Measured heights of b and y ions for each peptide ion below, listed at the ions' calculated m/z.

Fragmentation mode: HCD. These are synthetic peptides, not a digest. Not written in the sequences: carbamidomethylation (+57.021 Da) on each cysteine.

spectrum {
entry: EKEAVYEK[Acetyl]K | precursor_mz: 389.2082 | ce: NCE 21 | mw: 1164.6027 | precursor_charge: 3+
708.393 (rel. 10) y5
609.324 (rel. 999) y4
557.293 (rel. 110) b5
518.787 (rel. 20) y8(2+)
458.225 (rel. 130) b4
446.261 (rel. 390) y3
387.187 (rel. 10) b3
354.700 (rel. 30) y5(2+)
317.218 (rel. 230) y2
305.166 (rel. 539) y4(2+)
279.150 (rel. 20) b5(2+)
258.145 (rel. 40) b2
147.113 (rel. 20) y1
}

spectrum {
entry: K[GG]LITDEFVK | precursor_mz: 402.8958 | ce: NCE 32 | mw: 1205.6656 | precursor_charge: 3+
851.451 (rel. 140) y7
738.367 (rel. 999) y6
637.319 (rel. 360) y5
522.292 (rel. 270) y4
469.313 (rel. 200) b3
393.250 (rel. 220) y3
356.229 (rel. 509) b2
246.181 (rel. 250) y2
147.113 (rel. 250) y1
}

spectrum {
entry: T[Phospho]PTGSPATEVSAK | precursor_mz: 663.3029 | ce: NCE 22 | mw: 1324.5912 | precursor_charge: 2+
1047.532 (rel. 250) y11
1021.424 (rel. 60) b10
946.484 (rel. 529) y10
889.463 (rel. 200) y9
802.430 (rel. 999) y8
634.341 (rel. 70) y6
572.796 (rel. 260) y12(2+)
524.269 (rel. 490) y11(2+)
524.175 (rel. 260) b5
404.250 (rel. 90) y4
401.719 (rel. 110) y8(2+)
380.122 (rel. 120) b3
305.182 (rel. 210) y3
279.074 (rel. 360) b2
218.150 (rel. 60) y2
147.113 (rel. 80) y1
}

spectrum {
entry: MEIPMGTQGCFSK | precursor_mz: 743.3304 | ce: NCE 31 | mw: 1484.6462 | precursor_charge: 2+
1225.570 (rel. 40) y11
1112.486 (rel. 979) y10
1015.434 (rel. 210) y9
884.393 (rel. 360) y8
827.372 (rel. 70) y7
726.324 (rel. 60) y6
613.289 (rel. 90) y11(2+)
598.265 (rel. 120) y5
556.747 (rel. 599) y10(2+)
541.244 (rel. 40) y4
508.220 (rel. 20) y9(2+)
381.213 (rel. 20) y3
374.174 (rel. 90) b3
261.090 (rel. 999) b2
234.145 (rel. 50) y2
147.113 (rel. 20) y1
}

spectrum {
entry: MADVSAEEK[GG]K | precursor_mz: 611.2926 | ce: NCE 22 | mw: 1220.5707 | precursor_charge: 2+
1090.537 (rel. 120) y9
1075.472 (rel. 60) b9
1019.500 (rel. 370) y8
904.473 (rel. 190) y7
833.335 (rel. 40) b8
805.405 (rel. 999) y6
718.373 (rel. 300) y5
704.292 (rel. 30) b7
647.336 (rel. 180) y4
575.249 (rel. 40) b6
545.772 (rel. 170) y9(2+)
518.293 (rel. 100) y3
510.254 (rel. 200) y8(2+)
504.212 (rel. 100) b5
417.180 (rel. 290) b4
389.251 (rel. 70) y2
318.112 (rel. 410) b3
203.085 (rel. 190) b2
147.113 (rel. 60) y1
}